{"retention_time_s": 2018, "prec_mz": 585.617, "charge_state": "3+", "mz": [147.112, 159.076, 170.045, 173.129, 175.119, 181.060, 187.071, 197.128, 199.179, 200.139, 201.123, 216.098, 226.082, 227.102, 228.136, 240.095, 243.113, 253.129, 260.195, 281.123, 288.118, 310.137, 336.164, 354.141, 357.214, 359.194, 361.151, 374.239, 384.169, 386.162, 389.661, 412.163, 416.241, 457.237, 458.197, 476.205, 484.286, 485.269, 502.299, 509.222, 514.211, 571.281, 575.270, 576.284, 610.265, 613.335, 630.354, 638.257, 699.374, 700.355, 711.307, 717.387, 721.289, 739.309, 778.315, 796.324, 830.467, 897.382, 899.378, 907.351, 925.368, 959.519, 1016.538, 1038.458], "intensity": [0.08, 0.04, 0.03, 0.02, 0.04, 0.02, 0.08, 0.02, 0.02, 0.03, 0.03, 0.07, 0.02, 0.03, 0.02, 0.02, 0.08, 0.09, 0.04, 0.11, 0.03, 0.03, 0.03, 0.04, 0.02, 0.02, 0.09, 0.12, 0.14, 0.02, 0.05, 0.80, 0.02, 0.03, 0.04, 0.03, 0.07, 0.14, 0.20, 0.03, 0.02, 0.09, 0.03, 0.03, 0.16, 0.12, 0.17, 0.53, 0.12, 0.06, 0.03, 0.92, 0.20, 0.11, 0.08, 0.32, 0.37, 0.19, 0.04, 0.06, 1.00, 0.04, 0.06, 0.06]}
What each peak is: {"y1": 147.11, "y2": 260.20, "y3": 374.24, "y4": 502.30, "y5": 630.35, "y6": 717.39, "y6²⁺": 359.19, "y7": 830.47, "y8": 959.52, "y9": 1016.54, "b2": 281.12, "b3": 412.16, "b4": 509.22, "b5": 638.26, "b6": 739.31, "b7": 796.32, "b8": 925.37, "b9": 1038.46, "y3-NH3": 357.21, "y4-H2O": 484.29, "y4-NH3": 485.27, "y5-NH3": 613.34, "y6-H2O": 699.37, "y6-NH3": 700.36, "b6-H2O": 721.29, "b6-H2O²⁺": 361.15, "b7-H2O": 778.32, "b7-H2O²⁺": 389.66, "b8-H2O": 907.35, "a2": 253.13, "a3": 384.17, "a5": 610.27, "a6": 711.31, "TG internal": 159.08, "LS-CO internal": 173.13, "GE internal": 187.07, "LS internal": 201.12, "SQ internal": 216.10, "PE internal": 227.10, "ETG internal": 288.12, "LSQQ internal": 457.24, "SQQN internal": 458.20, "PETGE internal": 514.21}
Potential peptides:
* HE(+14.02)MPETGELSQQNIK (confidence 90%)
PTMs: methylation on E2
Molecular formula: C73H119N21O27S
Monoisotopic mass: 1753.8305 Da
Matched intensity: 89%
Bond coverage: 13 of 14
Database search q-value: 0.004
Order not fixed by the main ion series: H1-E2

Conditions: The biological material was derived from Arabidopsis thaliana. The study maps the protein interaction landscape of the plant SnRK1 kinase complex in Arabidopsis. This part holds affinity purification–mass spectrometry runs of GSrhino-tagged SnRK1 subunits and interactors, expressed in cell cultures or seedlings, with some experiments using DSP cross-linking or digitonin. Digest: trypsin.